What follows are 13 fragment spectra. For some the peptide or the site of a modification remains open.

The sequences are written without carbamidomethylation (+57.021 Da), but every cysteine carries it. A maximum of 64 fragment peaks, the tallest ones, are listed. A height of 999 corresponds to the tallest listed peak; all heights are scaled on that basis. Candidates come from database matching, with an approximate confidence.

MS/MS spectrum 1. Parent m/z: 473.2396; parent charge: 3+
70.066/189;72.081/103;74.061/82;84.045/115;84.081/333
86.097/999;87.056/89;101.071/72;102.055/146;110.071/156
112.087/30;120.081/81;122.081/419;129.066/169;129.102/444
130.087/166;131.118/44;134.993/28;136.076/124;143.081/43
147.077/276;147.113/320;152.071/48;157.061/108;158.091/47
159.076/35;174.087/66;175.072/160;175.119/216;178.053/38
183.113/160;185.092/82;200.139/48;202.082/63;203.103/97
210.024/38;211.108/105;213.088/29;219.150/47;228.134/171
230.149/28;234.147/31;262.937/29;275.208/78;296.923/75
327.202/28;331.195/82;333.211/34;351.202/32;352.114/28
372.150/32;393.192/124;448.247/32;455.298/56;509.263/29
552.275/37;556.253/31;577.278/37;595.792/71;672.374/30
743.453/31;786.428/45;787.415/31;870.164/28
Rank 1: LNSSTENGRQPSK
Posterior probability: 99%
Not ruled out: -
Measured neutral mass: 1416.697 Da
Annotated peaks: 70.07 is imm(P), 74.06 is y(1)^2+, 84.05 is imm(E-18), 84.08 is imm(K-17), 86.10 is imm(L/I), 87.06 is imm(N), 101.07 is imm(Q), 102.06 is imm(E), 112.09 is imm(R-17), 129.10 is y(1)-18, 130.09 is y(1)-17, 147.11 is y(1), 200.14 is a(2), 211.11 is b(2)-17, 228.13 is b(2), 234.15 is y(2), 331.20 is y(3), 552.28 is y(10)^2+, 595.79 is y(11)^2+, 672.37 is y(6), 786.43 is y(7)

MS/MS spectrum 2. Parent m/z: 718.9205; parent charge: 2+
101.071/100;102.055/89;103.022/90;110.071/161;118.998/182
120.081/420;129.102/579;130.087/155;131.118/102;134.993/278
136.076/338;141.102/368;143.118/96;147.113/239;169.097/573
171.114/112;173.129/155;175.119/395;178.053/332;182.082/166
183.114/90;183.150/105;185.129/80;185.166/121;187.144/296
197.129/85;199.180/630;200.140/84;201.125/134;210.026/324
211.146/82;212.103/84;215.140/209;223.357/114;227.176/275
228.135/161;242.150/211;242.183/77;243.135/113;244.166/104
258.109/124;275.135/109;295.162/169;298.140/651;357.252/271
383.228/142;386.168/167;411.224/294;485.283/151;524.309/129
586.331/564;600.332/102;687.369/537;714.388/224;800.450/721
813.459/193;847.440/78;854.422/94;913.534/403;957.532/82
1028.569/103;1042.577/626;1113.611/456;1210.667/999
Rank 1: ILPAEILSNEPLK
Posterior probability: 99%
Not ruled out: -
Measured neutral mass: 1435.826 Da
Annotated peaks: 102.06 is imm(E), 129.10 is y(1)-18, 130.09 is y(1)-17, 147.11 is y(1), 199.18 is a(2), 227.18 is b(2), 298.14 is internal PAE, 357.25 is y(3), 411.22 is internal LPAE, 524.31 is b(5), 600.33 is y(5), 687.37 is y(6), 800.45 is y(7), 913.53 is y(8), 1042.58 is y(9), 1113.61 is y(10), 1210.67 is y(11)

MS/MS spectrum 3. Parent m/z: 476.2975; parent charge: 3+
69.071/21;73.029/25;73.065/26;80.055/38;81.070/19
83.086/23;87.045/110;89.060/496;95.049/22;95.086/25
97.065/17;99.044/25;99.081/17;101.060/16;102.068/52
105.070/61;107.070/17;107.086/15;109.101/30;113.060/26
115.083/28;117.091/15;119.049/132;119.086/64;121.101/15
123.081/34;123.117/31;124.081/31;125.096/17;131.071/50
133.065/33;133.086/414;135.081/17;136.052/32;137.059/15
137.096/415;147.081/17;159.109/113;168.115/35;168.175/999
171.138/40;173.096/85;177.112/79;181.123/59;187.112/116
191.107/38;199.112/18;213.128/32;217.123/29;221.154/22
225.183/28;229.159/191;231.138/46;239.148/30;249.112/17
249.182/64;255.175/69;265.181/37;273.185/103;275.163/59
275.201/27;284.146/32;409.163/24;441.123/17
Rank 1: LSKKWLPIISNK
Posterior probability: 60%
Not ruled out: -
Measured neutral mass: 1425.871 Da
Annotated peaks: 229.16 is b(4)^2+, 231.14 is y(4)^2+

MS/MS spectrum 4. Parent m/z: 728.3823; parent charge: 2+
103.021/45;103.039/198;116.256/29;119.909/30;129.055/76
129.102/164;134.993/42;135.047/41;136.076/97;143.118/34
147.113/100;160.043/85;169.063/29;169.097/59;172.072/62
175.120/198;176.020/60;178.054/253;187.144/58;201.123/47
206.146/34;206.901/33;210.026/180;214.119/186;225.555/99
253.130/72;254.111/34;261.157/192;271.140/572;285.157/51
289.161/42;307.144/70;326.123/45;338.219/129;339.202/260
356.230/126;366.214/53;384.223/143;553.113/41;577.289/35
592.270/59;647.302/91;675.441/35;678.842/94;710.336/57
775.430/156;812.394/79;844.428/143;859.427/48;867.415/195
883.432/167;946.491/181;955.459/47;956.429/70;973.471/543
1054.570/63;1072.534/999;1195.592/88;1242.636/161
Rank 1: VNGIVETNRPDNK
Posterior probability: 99%
Not ruled out: -
Measured neutral mass: 1454.750 Da
Annotated peaks: 129.10 is y(1)-18, 147.11 is y(1), 172.07 is internal NG, 214.12 is b(2), 253.13 is b(3)-18, 254.11 is b(3)-17, 261.16 is y(2), 271.14 is b(3), 285.16 is internal NGI, 356.23 is a(4), 366.21 is b(4)-18, 384.22 is b(4), 678.84 is y(12)^2+, 844.43 is y(7), 955.46 is y(8)-18, 956.43 is y(8)-17, 973.47 is y(8), 1072.53 is y(9), 1195.59 is b(11), 1242.64 is y(11)

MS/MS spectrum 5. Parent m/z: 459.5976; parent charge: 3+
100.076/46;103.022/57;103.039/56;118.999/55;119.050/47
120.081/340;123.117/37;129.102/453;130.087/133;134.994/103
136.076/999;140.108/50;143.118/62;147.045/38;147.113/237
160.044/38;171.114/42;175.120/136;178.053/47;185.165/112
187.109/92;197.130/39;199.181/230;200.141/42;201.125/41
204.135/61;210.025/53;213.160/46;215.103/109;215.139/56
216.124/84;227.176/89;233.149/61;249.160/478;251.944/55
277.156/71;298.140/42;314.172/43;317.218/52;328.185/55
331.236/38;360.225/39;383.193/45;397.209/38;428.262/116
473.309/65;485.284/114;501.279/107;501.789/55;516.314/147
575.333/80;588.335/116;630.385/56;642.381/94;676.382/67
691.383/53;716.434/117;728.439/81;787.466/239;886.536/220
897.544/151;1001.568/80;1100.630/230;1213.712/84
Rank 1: YIVDVAKDINVK
Posterior probability: 99%
Not ruled out: -
Measured neutral mass: 1375.771 Da
Annotated peaks: 129.10 is y(1)-18, 130.09 is y(1)-17, 136.08 is imm(Y), 143.12 is internal VA-28, 147.11 is y(1), 171.11 is internal VA, 185.17 is internal IV-28, 187.11 is internal VD-28, 200.14 is internal AK, 213.16 is internal IV, 215.10 is internal VD, 249.16 is a(2), 277.16 is b(2), 314.17 is internal VDV, 328.19 is internal IVD, 360.23 is y(3), 473.31 is y(4), 501.28 is y(9)^2+, 588.34 is y(5), 716.43 is y(6), 787.47 is y(7), 886.54 is y(8), 1001.57 is y(9), 1100.63 is y(10), 1213.71 is y(11)

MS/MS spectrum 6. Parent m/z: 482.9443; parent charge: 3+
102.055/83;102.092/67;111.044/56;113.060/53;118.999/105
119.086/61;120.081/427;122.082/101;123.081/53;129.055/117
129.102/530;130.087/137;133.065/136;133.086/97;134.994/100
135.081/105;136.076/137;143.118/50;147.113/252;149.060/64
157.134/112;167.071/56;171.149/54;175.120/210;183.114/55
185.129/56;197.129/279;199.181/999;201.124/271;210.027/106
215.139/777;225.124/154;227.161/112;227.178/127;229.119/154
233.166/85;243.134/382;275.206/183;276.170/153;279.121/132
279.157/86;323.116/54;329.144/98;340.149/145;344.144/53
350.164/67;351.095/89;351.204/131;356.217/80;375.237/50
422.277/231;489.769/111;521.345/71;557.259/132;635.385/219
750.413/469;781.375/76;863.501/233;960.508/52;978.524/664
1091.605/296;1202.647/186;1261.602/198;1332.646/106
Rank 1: LLEIDIDNVFKK
Posterior probability: 99%
Not ruled out: -
Measured neutral mass: 1445.811 Da
Annotated peaks: 102.06 is imm(E), 120.08 is imm(F), 129.10 is y(1)-18, 130.09 is y(1)-17, 147.11 is y(1), 199.18 is a(2), 201.12 is internal ID-28, 215.14 is internal LE-28, 225.12 is internal LE-18, 227.18 is b(2), 229.12 is internal ID, 243.13 is internal LE, 275.21 is y(2), 276.17 is internal FK, 329.14 is internal DNV, 344.14 is internal DID, 356.22 is b(3), 375.24 is internal VFK, 422.28 is y(3), 489.77 is y(8)^2+, 521.35 is y(4), 635.39 is y(5), 750.41 is y(6), 863.50 is y(7), 960.51 is y(8)-18, 978.52 is y(8), 1091.61 is y(9), 1202.65 is y(10)-18

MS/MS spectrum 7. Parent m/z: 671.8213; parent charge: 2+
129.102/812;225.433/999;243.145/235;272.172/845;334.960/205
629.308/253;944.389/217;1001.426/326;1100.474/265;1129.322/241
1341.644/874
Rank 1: KNVGDAEGNGEPR
Posterior probability: 90%
Not ruled out: -
Measured neutral mass: 1341.628 Da
Annotated peaks: 243.15 is b(2), 272.17 is y(2), 629.31 is y(6), 944.39 is y(9), 1001.43 is y(10)

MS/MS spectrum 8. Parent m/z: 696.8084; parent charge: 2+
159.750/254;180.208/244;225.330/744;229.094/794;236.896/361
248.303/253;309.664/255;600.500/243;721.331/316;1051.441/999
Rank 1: NNISNESNNGSSR
Posterior probability: 90%
Not ruled out: -
Measured neutral mass: 1391.602 Da
Annotated peaks: 229.09 is b(2), 721.33 is y(7), 1051.44 is y(10)

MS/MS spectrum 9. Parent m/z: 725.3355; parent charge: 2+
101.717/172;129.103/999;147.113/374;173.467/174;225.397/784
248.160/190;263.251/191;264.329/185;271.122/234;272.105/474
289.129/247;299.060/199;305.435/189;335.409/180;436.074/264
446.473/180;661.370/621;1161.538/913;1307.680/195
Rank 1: CKGPENAGSTAETK
Posterior probability: 60%
Not ruled out: -
Measured neutral mass: 1448.656 Da
Annotated peaks: 129.10 is y(1)-18, 147.11 is y(1), 248.16 is y(2), 271.12 is b(2)-18, 272.11 is b(2)-17, 289.13 is b(2), 1161.54 is y(12)

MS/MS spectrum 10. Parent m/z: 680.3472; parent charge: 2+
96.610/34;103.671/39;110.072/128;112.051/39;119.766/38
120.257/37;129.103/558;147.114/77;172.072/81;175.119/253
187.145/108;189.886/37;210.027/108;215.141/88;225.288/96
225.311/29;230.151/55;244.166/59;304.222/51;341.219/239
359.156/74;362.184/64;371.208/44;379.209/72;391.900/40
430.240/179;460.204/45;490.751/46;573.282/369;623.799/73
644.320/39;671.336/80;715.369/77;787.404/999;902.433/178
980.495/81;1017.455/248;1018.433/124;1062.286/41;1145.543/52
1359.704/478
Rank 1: LTKDDPSQQATR
Posterior probability: 99%
Not ruled out: -
Measured neutral mass: 1358.680 Da
Annotated peaks: 175.12 is y(1), 187.15 is a(2), 215.14 is b(2), 230.15 is internal TK, 359.16 is internal KDD, 460.20 is internal TKDD, 573.28 is b(5), 623.80 is y(11)^2+, 671.34 is precursor-18^2+, 787.40 is y(7), 902.43 is y(8), 1017.46 is y(9), 1145.54 is y(10)

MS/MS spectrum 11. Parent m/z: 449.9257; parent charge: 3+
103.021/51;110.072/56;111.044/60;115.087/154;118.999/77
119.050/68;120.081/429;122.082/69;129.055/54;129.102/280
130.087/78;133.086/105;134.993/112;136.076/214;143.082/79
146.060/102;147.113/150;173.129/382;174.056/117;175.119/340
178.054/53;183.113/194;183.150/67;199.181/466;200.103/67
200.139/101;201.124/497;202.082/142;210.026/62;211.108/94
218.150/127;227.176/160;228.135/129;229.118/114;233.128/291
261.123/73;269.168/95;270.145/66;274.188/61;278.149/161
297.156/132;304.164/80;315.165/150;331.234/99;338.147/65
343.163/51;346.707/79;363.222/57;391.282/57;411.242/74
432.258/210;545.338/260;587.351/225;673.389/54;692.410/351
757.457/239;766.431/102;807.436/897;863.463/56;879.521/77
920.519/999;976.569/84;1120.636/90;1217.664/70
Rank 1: INSIIDFIKER
Posterior probability: 99%
Not ruled out: -
Measured neutral mass: 1346.755 Da
Annotated peaks: 120.08 is imm(F), 173.13 is internal SI-28, 175.12 is y(1), 183.11 is internal SI-18, 199.18 is internal II-28, 200.14 is a(2), 201.12 is internal SI, 202.08 is internal NS, 211.11 is b(2)-17, 227.18 is internal II, 228.14 is b(2), 229.12 is internal ID, 297.16 is b(3)-18, 304.16 is y(2), 315.17 is b(3), 346.71 is y(5)^2+, 432.26 is y(3), 545.34 is y(4), 692.41 is y(5), 807.44 is y(6), 920.52 is y(7), 1120.64 is y(9), 1217.66 is y(10)-17

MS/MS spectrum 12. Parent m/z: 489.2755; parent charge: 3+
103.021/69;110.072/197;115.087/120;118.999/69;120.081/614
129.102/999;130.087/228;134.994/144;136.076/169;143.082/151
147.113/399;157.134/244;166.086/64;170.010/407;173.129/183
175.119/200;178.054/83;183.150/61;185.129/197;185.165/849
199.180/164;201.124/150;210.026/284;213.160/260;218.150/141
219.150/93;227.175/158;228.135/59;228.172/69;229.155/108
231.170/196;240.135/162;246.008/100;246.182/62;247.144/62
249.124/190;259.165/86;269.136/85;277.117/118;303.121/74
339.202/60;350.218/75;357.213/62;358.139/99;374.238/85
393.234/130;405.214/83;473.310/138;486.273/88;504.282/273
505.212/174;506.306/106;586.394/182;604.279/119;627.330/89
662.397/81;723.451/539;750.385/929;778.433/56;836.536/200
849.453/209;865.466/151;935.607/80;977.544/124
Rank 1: IVFEKVPMEFVK
Posterior probability: 99%
Not ruled out: -
Measured neutral mass: 1464.805 Da
Annotated peaks: 120.08 is imm(F), 129.10 is y(1)-18, 130.09 is y(1)-17, 147.11 is y(1), 185.17 is a(2), 213.16 is b(2), 228.17 is y(2)-18, 229.16 is y(2)-17, 246.18 is y(2), 339.20 is internal EKV-18, 357.21 is internal EKV, 405.21 is internal FEK, 504.28 is y(4)-18, 505.21 is internal PMEF, 604.28 is internal PMEFV, 627.33 is y(10)^2+, 750.39 is y(6), 849.45 is y(7), 977.54 is y(8)

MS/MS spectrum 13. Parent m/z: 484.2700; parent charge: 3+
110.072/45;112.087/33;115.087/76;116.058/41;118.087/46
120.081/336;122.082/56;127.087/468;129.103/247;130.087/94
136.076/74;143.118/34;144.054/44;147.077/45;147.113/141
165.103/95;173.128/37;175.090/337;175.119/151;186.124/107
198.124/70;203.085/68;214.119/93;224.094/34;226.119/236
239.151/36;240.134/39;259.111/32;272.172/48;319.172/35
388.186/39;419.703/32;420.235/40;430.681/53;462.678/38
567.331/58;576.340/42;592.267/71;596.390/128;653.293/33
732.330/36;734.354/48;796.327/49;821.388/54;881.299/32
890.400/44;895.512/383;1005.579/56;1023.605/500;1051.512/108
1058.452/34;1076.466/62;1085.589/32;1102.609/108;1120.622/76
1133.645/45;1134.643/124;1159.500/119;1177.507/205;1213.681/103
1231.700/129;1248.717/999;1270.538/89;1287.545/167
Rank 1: AMPQKGGNAPRPVK
Posterior probability: 90%
Not ruled out: -
Measured neutral mass: 1449.788 Da
Annotated peaks: 112.09 is imm(R-17), 129.10 is y(1)-18, 130.09 is y(1)-17, 147.11 is y(1), 175.09 is a(2), 186.12 is internal KG, 198.12 is internal PQ-28, 203.09 is b(2), 226.12 is internal PQ, 576.34 is y(11)^2+, 596.39 is y(5), 895.51 is y(9), 1023.61 is y(10), 1134.64 is y(11)-17, 1231.70 is y(12)-17, 1248.72 is y(12)

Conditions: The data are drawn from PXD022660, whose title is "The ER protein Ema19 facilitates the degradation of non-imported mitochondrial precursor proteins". Species listed for the study: Chlamydomonas reinhardtii and Saccharomyces cerevisiae. Proteolysis: trypsin. Acquisition instrument: Q Exactive HF. Processing: isotope clusters collapsed and converted to charge 1; other peaks left as measured.